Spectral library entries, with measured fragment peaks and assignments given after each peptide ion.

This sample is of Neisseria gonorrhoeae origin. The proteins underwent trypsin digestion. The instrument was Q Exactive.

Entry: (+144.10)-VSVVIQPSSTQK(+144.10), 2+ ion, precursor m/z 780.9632
mz[145.109]=14 = whole tag
mz[216.183]=8 = a1
mz[229.208]=16
mz[231.215]=18
mz[233.221]=23
mz[244.178]=10 = b1
mz[291.215]=16 = y1
mz[313.199]=6 = b2-H2O
mz[331.210]=19 = b2
mz[384.274]=3
mz[400.269]=5
mz[401.263]=3 = y2-H2O
mz[402.246]=4 = y2-NH3
mz[402.288]=16 = a3
mz[412.267]=16 = b3-H2O
mz[419.273]=8 = y2
mz[430.278]=59 = b3
mz[501.352]=7 = a4
mz[520.320]=9 = y3
mz[529.347]=55 = b4
mz[607.353]=11 = y4
mz[642.431]=16 = b5
mz[659.457]=4
mz[694.386]=9 = y5
mz[742.868]=3
mz[770.488]=7 = b6
mz[773.429]=4 = y6-H2O
mz[774.415]=5 = y6-NH3
mz[789.434]=3
mz[791.437]=100 = y6
mz[901.484]=9 = y7-H2O
mz[902.472]=32 = y7-NH3
mz[919.496]=10 = y7
mz[997.544]=3
mz[1032.582]=26 = y8
mz[1055.685]=3
mz[1131.651]=17 = y9
mz[1317.752]=11 = y11
mz[1416.818]=7
mz[1560.936]=10
Certainty: confident

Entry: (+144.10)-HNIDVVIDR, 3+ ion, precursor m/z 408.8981
mz[110.072]=12 = Imm-H
mz[120.081]=8
mz[136.076]=13
mz[145.109]=40 = whole tag
mz[158.093]=7 = y1-NH3
mz[175.119]=34 = y1
mz[228.182]=7
mz[229.208]=58
mz[230.199]=6
mz[231.215]=73
mz[233.222]=82
mz[258.193]=7
mz[272.171]=6
mz[273.119]=8 = y2-NH3
mz[282.168]=8 = b1
mz[291.215]=43
mz[388.267]=100
mz[396.211]=21 = b2
mz[400.304]=11
mz[403.230]=23 = y3
mz[404.299]=8
mz[428.298]=12
mz[447.306]=8
mz[464.273]=7
mz[481.298]=17 = a3
mz[492.277]=8
mz[502.298]=18 = y4
mz[558.375]=13
mz[560.390]=15
mz[601.367]=9 = y5
mz[624.322]=32 = b4
mz[671.456]=15
mz[673.484]=14
mz[742.948]=7
mz[815.560]=33
mz[817.574]=23
mz[820.481]=10
mz[983.541]=6
mz[1082.614]=7
mz[1226.711]=19
Certainty: confident